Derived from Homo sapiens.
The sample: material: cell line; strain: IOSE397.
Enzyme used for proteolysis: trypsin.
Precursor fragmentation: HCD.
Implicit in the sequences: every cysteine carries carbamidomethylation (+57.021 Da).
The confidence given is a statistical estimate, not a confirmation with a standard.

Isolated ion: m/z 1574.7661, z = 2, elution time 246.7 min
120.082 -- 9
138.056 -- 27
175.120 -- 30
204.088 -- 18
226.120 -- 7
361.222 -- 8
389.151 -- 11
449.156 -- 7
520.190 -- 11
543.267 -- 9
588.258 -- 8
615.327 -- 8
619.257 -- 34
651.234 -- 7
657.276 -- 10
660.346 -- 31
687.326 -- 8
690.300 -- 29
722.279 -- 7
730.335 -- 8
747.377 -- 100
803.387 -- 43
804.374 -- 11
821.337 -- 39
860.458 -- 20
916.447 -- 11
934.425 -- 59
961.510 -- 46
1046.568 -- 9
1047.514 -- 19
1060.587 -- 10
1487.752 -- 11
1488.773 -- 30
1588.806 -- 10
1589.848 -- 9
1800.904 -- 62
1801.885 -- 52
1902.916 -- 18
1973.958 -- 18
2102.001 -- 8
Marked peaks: 175.120 -> y1, 361.222 -> y3, 389.151 -> int GMEA, 449.156 -> b4, 520.190 -> b5, 619.257 -> b6, 660.346 -> y6, 747.377 -> y7, 821.337 -> b8, 860.458 -> y8, 934.425 -> b9, 961.510 -> y9, 1047.514 -> b10, 1060.587 -> y10, 1487.752 -> y14, 1588.806 -> y15, 1800.904 -> y17, 2102.001 -> y20
Best hit: MGMEAVMALLEATPDTPACVVTLSGNQSVR [secure, 98%]
Formula: C131H222N36O45S4; Calculated monoisotopic mass: 3147.5073 Da; Precursor mass error: +3.3 ppm; Intensity explained: 59%; Neutral mass: 3147.518 Da